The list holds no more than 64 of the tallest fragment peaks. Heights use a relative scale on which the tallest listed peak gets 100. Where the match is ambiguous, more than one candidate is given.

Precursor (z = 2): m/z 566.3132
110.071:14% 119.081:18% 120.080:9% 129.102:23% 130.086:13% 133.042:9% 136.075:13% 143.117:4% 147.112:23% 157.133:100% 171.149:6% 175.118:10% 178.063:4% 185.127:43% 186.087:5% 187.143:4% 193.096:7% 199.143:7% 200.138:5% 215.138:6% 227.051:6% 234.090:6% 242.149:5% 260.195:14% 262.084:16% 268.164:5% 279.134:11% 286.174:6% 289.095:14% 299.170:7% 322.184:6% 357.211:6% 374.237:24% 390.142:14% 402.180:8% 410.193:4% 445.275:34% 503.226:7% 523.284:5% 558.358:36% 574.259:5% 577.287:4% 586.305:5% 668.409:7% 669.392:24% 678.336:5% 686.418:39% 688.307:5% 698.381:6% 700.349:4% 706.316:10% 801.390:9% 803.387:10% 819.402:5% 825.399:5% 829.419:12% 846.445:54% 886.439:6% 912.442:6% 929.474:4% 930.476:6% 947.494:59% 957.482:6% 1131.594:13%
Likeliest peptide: ALTC(+57.02)QLANLK (confidence 0.99)
Molecular formula: C48H86N14O15S | Calculated monoisotopic mass: 1130.6118 Da | Intensity explained: 72% | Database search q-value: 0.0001 | Order not shown by the fragments: A1-L2
Peak annotations:
129.102  y1-H2O
130.086  y1-NH3
133.042  immonium C(cam)
147.112  y1
157.133  a2
185.127  b2
186.087  internal-AN
187.143  internal-LT-CO
215.138  internal-LT
234.090  internal-TC(+57.02)-CO
242.149  internal-QL
260.195  y2
262.084  internal-TC(+57.02)
268.164  b3-H2O
286.174  b3
289.095  internal-C(+57.02)Q
299.170  internal-LAN
357.211  y3-NH3
374.237  y3
390.142  internal-TC(+57.02)Q
402.180  internal-C(+57.02)QL
445.275  y4
503.226  internal-LTC(+57.02)Q
558.358  y5
574.259  b5
669.392  y6-NH3
686.418  y6
829.419  y7-NH3
846.445  y7
929.474  y8-H2O
947.494  y8

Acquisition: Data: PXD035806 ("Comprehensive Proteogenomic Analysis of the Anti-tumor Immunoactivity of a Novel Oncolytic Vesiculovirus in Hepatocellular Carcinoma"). The sample is from Mus musculus. Sample conditions: extract: FFPE tissue, SDS lysis, FASP trypsin digestion. Digestion was done with trypsin. The instrument in this experiment was Orbitrap Exploris 480.